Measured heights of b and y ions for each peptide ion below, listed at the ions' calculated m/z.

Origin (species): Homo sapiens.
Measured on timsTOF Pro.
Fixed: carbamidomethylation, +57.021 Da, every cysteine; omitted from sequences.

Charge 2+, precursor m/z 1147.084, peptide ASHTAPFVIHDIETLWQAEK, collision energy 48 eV
• MZ=276.155, RelativeIntensity=100, label=y(2)+
• MZ=296.135, RelativeIntensity=10, label=b(3)+
• MZ=347.193, RelativeIntensity=68, label=y(3)+
• MZ=397.183, RelativeIntensity=37, label=b(4)+
• MZ=468.220, RelativeIntensity=62, label=b(5)+
• MZ=475.251, RelativeIntensity=48, label=y(4)+
• MZ=565.273, RelativeIntensity=48, label=b(6)+
• MZ=661.330, RelativeIntensity=35, label=y(5)+
• MZ=712.341, RelativeIntensity=11, label=b(7)+
• MZ=774.414, RelativeIntensity=13, label=y(6)+
• MZ=811.410, RelativeIntensity=77, label=b(8)+
• MZ=875.462, RelativeIntensity=10, label=y(7)+
• MZ=924.494, RelativeIntensity=46, label=b(9)+
• MZ=1004.505, RelativeIntensity=22, label=y(8)+
• MZ=1061.553, RelativeIntensity=39, label=b(10)+
• MZ=1176.580, RelativeIntensity=31, label=b(11)+
• MZ=1232.616, RelativeIntensity=47, label=y(10)+
• MZ=1289.664, RelativeIntensity=30, label=b(12)+

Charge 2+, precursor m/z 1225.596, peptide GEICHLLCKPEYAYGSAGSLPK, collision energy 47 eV
• MZ=501.303, RelativeIntensity=37, label=y(5)+
• MZ=597.245, RelativeIntensity=43, label=b(5)+
• MZ=659.372, RelativeIntensity=53, label=y(7)+
• MZ=710.329, RelativeIntensity=63, label=b(6)+
• MZ=716.394, RelativeIntensity=31, label=y(8)+
• MZ=823.413, RelativeIntensity=100, label=b(7)+
• MZ=879.457, RelativeIntensity=60, label=y(9)+
• MZ=1111.539, RelativeIntensity=31, label=b(9)+
• MZ=1500.697, RelativeIntensity=49, label=b(12)+

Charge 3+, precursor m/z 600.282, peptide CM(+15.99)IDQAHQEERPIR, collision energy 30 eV
• MZ=288.203, RelativeIntensity=19, label=y(2)+
• MZ=308.073, RelativeIntensity=98, label=b(2)+
• MZ=335.703, RelativeIntensity=42, label=y(5)++
• MZ=385.256, RelativeIntensity=22, label=y(3)+
• MZ=400.225, RelativeIntensity=25, label=y(6)++
• MZ=421.157, RelativeIntensity=31, label=b(3)+
• MZ=464.254, RelativeIntensity=44, label=y(7)++
• MZ=532.783, RelativeIntensity=99, label=y(8)++
• MZ=536.184, RelativeIntensity=13, label=b(4)+
• MZ=541.357, RelativeIntensity=35, label=y(4)+
• MZ=568.302, RelativeIntensity=49, label=y(9)++
• MZ=632.331, RelativeIntensity=82, label=y(10)++
• MZ=670.399, RelativeIntensity=20, label=y(5)+
• MZ=689.845, RelativeIntensity=57, label=y(11)++
• MZ=746.387, RelativeIntensity=100, label=y(12)++
• MZ=819.904, RelativeIntensity=45, label=y(13)++

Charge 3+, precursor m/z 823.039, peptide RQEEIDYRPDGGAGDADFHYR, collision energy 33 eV
• MZ=543.252, RelativeIntensity=100, label=b(4)+
• MZ=545.767, RelativeIntensity=78, label=b(8)++
• MZ=651.807, RelativeIntensity=66, label=b(10)++
• MZ=737.337, RelativeIntensity=58, label=y(5)+
• MZ=771.363, RelativeIntensity=60, label=b(6)+
• MZ=808.374, RelativeIntensity=50, label=y(6)+
• MZ=848.877, RelativeIntensity=58, label=y(15)++
• MZ=923.401, RelativeIntensity=62, label=y(7)+
• MZ=923.404, RelativeIntensity=94, label=b(17)++
• MZ=962.932, RelativeIntensity=47, label=y(17)++
• MZ=1027.454, RelativeIntensity=43, label=y(18)++
• MZ=1146.999, RelativeIntensity=45, label=b(20)++
• MZ=1156.004, RelativeIntensity=78, label=y(20)++
• MZ=1165.502, RelativeIntensity=28, label=y(11)+

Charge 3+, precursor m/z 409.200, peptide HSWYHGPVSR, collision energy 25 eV
• MZ=225.098, RelativeIntensity=14, label=b(2)+
• MZ=262.151, RelativeIntensity=22, label=y(2)+
• MZ=326.680, RelativeIntensity=24, label=y(6)++
• MZ=356.154, RelativeIntensity=22, label=b(5)++
• MZ=361.219, RelativeIntensity=14, label=y(3)+
• MZ=384.664, RelativeIntensity=28, label=b(6)++
• MZ=411.178, RelativeIntensity=20, label=b(3)+
• MZ=458.272, RelativeIntensity=46, label=y(4)+
• MZ=482.725, RelativeIntensity=14, label=b(8)++
• MZ=515.294, RelativeIntensity=100, label=y(5)+
• MZ=574.241, RelativeIntensity=29, label=b(4)+
• MZ=652.353, RelativeIntensity=25, label=y(6)+
• MZ=711.300, RelativeIntensity=6, label=b(5)+
• MZ=768.321, RelativeIntensity=15, label=b(6)+
• MZ=815.416, RelativeIntensity=11, label=y(7)+

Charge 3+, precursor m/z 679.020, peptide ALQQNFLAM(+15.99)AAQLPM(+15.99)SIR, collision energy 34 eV
• MZ=288.203, RelativeIntensity=24, label=y(2)+
• MZ=310.165, RelativeIntensity=63, label=y(5)++
• MZ=313.187, RelativeIntensity=26, label=b(3)+
• MZ=366.707, RelativeIntensity=12, label=y(6)++
• MZ=375.235, RelativeIntensity=15, label=y(3)+
• MZ=441.246, RelativeIntensity=20, label=b(4)+
• MZ=522.270, RelativeIntensity=15, label=y(4)+
• MZ=555.289, RelativeIntensity=27, label=b(5)+
• MZ=575.291, RelativeIntensity=19, label=y(10)++
• MZ=619.323, RelativeIntensity=100, label=y(5)+
• MZ=667.352, RelativeIntensity=21, label=y(12)++
• MZ=702.357, RelativeIntensity=41, label=b(6)+
• MZ=732.407, RelativeIntensity=29, label=y(6)+
• MZ=797.908, RelativeIntensity=12, label=y(14)++
• MZ=815.441, RelativeIntensity=14, label=b(7)+
• MZ=860.466, RelativeIntensity=55, label=y(7)+
• MZ=886.478, RelativeIntensity=26, label=b(8)+
• MZ=931.503, RelativeIntensity=9, label=y(8)+
• MZ=1002.540, RelativeIntensity=16, label=y(9)+
• MZ=1033.514, RelativeIntensity=11, label=b(9)+
• MZ=1104.551, RelativeIntensity=12, label=b(10)+
• MZ=1220.613, RelativeIntensity=22, label=y(11)+

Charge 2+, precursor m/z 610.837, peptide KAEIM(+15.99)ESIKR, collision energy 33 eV
• MZ=329.182, RelativeIntensity=73, label=b(3)+
• MZ=503.330, RelativeIntensity=96, label=y(4)+
• MZ=632.373, RelativeIntensity=36, label=y(5)+
• MZ=779.408, RelativeIntensity=34, label=y(6)+
• MZ=892.492, RelativeIntensity=12, label=y(7)+
• MZ=1021.535, RelativeIntensity=50, label=y(8)+
• MZ=1092.572, RelativeIntensity=100, label=y(9)+

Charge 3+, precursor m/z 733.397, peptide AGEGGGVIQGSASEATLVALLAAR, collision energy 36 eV
• MZ=246.156, RelativeIntensity=13, label=y(2)+
• MZ=315.130, RelativeIntensity=8, label=b(4)+
• MZ=317.193, RelativeIntensity=25, label=y(3)+
• MZ=372.151, RelativeIntensity=8, label=b(5)+
• MZ=413.779, RelativeIntensity=9, label=y(8)++
• MZ=429.173, RelativeIntensity=21, label=b(6)+
• MZ=430.277, RelativeIntensity=15, label=y(4)+
• MZ=528.241, RelativeIntensity=29, label=b(7)+
• MZ=543.361, RelativeIntensity=55, label=y(5)+
• MZ=614.398, RelativeIntensity=100, label=y(6)+
• MZ=641.325, RelativeIntensity=11, label=b(8)+
• MZ=713.467, RelativeIntensity=95, label=y(7)+
• MZ=769.384, RelativeIntensity=11, label=b(9)+
• MZ=826.405, RelativeIntensity=13, label=b(10)+
• MZ=826.551, RelativeIntensity=17, label=y(8)+
• MZ=913.437, RelativeIntensity=6, label=b(11)+
• MZ=927.599, RelativeIntensity=14, label=y(9)+
• MZ=942.531, RelativeIntensity=10, label=y(20)++
• MZ=984.474, RelativeIntensity=9, label=b(12)+
• MZ=998.636, RelativeIntensity=7, label=y(10)+
• MZ=1035.563, RelativeIntensity=6, label=y(22)++
• MZ=1071.506, RelativeIntensity=4, label=b(13)+
• MZ=1200.549, RelativeIntensity=7, label=b(14)+
• MZ=1214.710, RelativeIntensity=8, label=y(12)+
• MZ=1271.586, RelativeIntensity=8, label=b(15)+
• MZ=1372.634, RelativeIntensity=4, label=b(16)+
• MZ=1485.718, RelativeIntensity=3, label=b(17)+

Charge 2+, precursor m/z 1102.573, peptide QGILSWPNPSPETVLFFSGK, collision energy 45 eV
• MZ=299.171, RelativeIntensity=100, label=b(3)+
• MZ=438.235, RelativeIntensity=24, label=y(4)+
• MZ=499.287, RelativeIntensity=42, label=b(5)+
• MZ=685.367, RelativeIntensity=57, label=b(6)+
• MZ=698.387, RelativeIntensity=47, label=y(6)+
• MZ=898.503, RelativeIntensity=12, label=y(8)+
• MZ=1124.599, RelativeIntensity=42, label=y(10)+
• MZ=1177.600, RelativeIntensity=42, label=b(11)+
• MZ=1519.779, RelativeIntensity=52, label=y(14)+

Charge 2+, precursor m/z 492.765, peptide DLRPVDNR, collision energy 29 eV
• MZ=229.118, RelativeIntensity=24, label=b(2)+
• MZ=289.162, RelativeIntensity=78, label=y(2)+
• MZ=385.219, RelativeIntensity=49, label=b(3)+
• MZ=404.189, RelativeIntensity=11, label=y(3)+
• MZ=503.257, RelativeIntensity=25, label=y(4)+
• MZ=581.341, RelativeIntensity=35, label=b(5)+
• MZ=600.310, RelativeIntensity=52, label=y(5)+
• MZ=696.367, RelativeIntensity=100, label=b(6)+
• MZ=810.410, RelativeIntensity=28, label=b(7)+

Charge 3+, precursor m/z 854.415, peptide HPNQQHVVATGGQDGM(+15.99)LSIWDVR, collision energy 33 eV
• MZ=274.187, RelativeIntensity=97, label=y(2)+
• MZ=371.673, RelativeIntensity=74, label=b(6)++
• MZ=389.214, RelativeIntensity=68, label=y(3)+
• MZ=421.207, RelativeIntensity=100, label=b(7)++
• MZ=470.741, RelativeIntensity=43, label=b(8)++
• MZ=506.260, RelativeIntensity=78, label=b(9)++
• MZ=556.783, RelativeIntensity=51, label=b(10)++
• MZ=575.294, RelativeIntensity=43, label=y(4)+
• MZ=585.294, RelativeIntensity=23, label=b(11)++
• MZ=668.322, RelativeIntensity=24, label=y(11)++
• MZ=677.834, RelativeIntensity=74, label=b(13)++
• MZ=688.378, RelativeIntensity=41, label=y(5)+
• MZ=725.343, RelativeIntensity=39, label=y(13)++
• MZ=735.348, RelativeIntensity=56, label=b(14)++
• MZ=742.338, RelativeIntensity=45, label=b(6)+
• MZ=775.410, RelativeIntensity=18, label=y(6)+
• MZ=841.406, RelativeIntensity=32, label=b(7)+
• MZ=860.920, RelativeIntensity=38, label=y(16)++
• MZ=888.494, RelativeIntensity=41, label=y(7)+
• MZ=940.475, RelativeIntensity=39, label=b(8)+
• MZ=978.983, RelativeIntensity=19, label=y(18)++
• MZ=1011.512, RelativeIntensity=21, label=b(9)+
• MZ=1035.529, RelativeIntensity=19, label=y(8)+
• MZ=1092.551, RelativeIntensity=21, label=y(9)+
• MZ=1164.063, RelativeIntensity=41, label=y(21)++
• MZ=1169.581, RelativeIntensity=16, label=b(11)+
• MZ=1194.063, RelativeIntensity=47, label=b(22)++
• MZ=1207.578, RelativeIntensity=32, label=y(10)+
• MZ=1212.590, RelativeIntensity=17, label=y(22)++

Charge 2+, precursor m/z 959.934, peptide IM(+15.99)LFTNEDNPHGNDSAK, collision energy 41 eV
• MZ=261.127, RelativeIntensity=60, label=b(2)+
• MZ=305.182, RelativeIntensity=64, label=y(3)+
• MZ=374.211, RelativeIntensity=100, label=b(3)+
• MZ=420.209, RelativeIntensity=18, label=y(4)+
• MZ=521.279, RelativeIntensity=51, label=b(4)+
• MZ=534.252, RelativeIntensity=37, label=y(5)+
• MZ=591.273, RelativeIntensity=62, label=y(6)+
• MZ=622.327, RelativeIntensity=48, label=b(5)+
• MZ=728.332, RelativeIntensity=35, label=y(7)+
• MZ=736.370, RelativeIntensity=36, label=b(6)+
• MZ=825.385, RelativeIntensity=89, label=y(8)+
• MZ=865.412, RelativeIntensity=59, label=b(7)+
• MZ=939.428, RelativeIntensity=42, label=y(9)+
• MZ=980.439, RelativeIntensity=18, label=b(8)+
• MZ=1054.455, RelativeIntensity=24, label=y(10)+
• MZ=1094.482, RelativeIntensity=17, label=b(9)+
• MZ=1183.497, RelativeIntensity=16, label=y(11)+
• MZ=1191.535, RelativeIntensity=21, label=b(10)+
• MZ=1297.540, RelativeIntensity=25, label=y(12)+
• MZ=1328.594, RelativeIntensity=10, label=b(11)+
• MZ=1385.615, RelativeIntensity=19, label=b(12)+
• MZ=1398.588, RelativeIntensity=20, label=y(13)+
• MZ=1499.658, RelativeIntensity=16, label=b(13)+
• MZ=1545.656, RelativeIntensity=21, label=y(14)+
• MZ=1614.685, RelativeIntensity=10, label=b(14)+
• MZ=1658.740, RelativeIntensity=12, label=y(15)+

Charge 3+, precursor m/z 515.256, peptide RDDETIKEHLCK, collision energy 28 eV
• MZ=272.135, RelativeIntensity=15, label=b(2)+
• MZ=279.147, RelativeIntensity=73, label=y(4)++
• MZ=307.143, RelativeIntensity=25, label=y(2)+
• MZ=343.668, RelativeIntensity=50, label=y(5)++
• MZ=387.162, RelativeIntensity=72, label=b(3)+
• MZ=407.716, RelativeIntensity=42, label=y(6)++
• MZ=420.228, RelativeIntensity=41, label=y(3)+
• MZ=464.258, RelativeIntensity=34, label=y(7)++
• MZ=494.241, RelativeIntensity=47, label=b(8)++
• MZ=514.781, RelativeIntensity=43, label=y(8)++
• MZ=516.205, RelativeIntensity=59, label=b(4)+
• MZ=557.286, RelativeIntensity=59, label=y(4)+
• MZ=562.770, RelativeIntensity=78, label=b(9)++
• MZ=579.303, RelativeIntensity=28, label=y(9)++
• MZ=617.253, RelativeIntensity=100, label=b(5)+
• MZ=619.312, RelativeIntensity=92, label=b(10)++
• MZ=686.329, RelativeIntensity=57, label=y(5)+
• MZ=699.328, RelativeIntensity=36, label=b(11)++
• MZ=730.337, RelativeIntensity=75, label=b(6)+
• MZ=814.424, RelativeIntensity=56, label=y(6)+
• MZ=858.432, RelativeIntensity=22, label=b(7)+
• MZ=927.508, RelativeIntensity=11, label=y(7)+
• MZ=987.474, RelativeIntensity=20, label=b(8)+